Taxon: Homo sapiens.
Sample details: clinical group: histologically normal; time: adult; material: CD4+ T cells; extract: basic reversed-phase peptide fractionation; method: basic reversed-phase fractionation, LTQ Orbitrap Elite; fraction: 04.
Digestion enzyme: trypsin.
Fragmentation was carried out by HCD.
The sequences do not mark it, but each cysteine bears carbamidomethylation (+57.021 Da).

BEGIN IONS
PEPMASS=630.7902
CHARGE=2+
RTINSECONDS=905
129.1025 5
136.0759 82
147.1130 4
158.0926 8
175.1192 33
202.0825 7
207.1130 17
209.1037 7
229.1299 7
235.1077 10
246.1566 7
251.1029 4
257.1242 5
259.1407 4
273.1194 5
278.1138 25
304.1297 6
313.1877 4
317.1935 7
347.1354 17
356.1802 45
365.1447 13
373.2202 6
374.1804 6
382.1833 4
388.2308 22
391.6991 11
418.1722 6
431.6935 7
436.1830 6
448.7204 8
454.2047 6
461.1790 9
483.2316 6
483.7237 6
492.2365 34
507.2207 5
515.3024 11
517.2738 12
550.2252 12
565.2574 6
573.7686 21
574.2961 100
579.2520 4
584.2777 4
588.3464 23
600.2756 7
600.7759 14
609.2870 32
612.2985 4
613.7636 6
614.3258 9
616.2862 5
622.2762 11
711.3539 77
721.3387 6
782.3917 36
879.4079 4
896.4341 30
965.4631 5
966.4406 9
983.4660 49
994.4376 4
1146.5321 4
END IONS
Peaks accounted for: 175.12 (y1), 246.16 (y2), 317.19 (y3), 388.23 (y4), 517.27 (y5), 574.30 (y6), 711.35 (y7), 356.18 (y7++), 782.39 (y8), 391.70 (y8++), 896.43 (y9), 448.72 (y9++), 983.47 (y10), 492.24 (y10++), 1146.53 (y11), 573.77 (y11++), 278.11 (b2), 365.14 (b3), 550.23 (b5), 158.09 (y1-NH3), 229.13 (y2-NH3), 879.41 (y9-NH3), 965.46 (y10-H2O), 966.44 (y10-NH3), 483.23 (y10-H2O++), 483.72 (y10-NH3++), 565.26 (y11-NH3++), 347.14 (b3-H2O), 461.18 (b4-H2O), 622.28 (prec-NH3++), 202.08 (int SN), 209.10 (int AH), 251.10 (int YS), 273.12 (int SNA), 436.18 (int YSNA), 136.08 (imm(Y))
Assignment: (+43.01)-AYSNAHGEAAAR (confidence 0.99)
PTMs: carbamylation on the N-terminus
Elemental formula: C51H77N19O19
Backbone bonds with an ion: 11 of 11
Protein match: Nesprin-2 (SYNE2, Q8WXH0)
Measured neutral mass: 1259.566 Da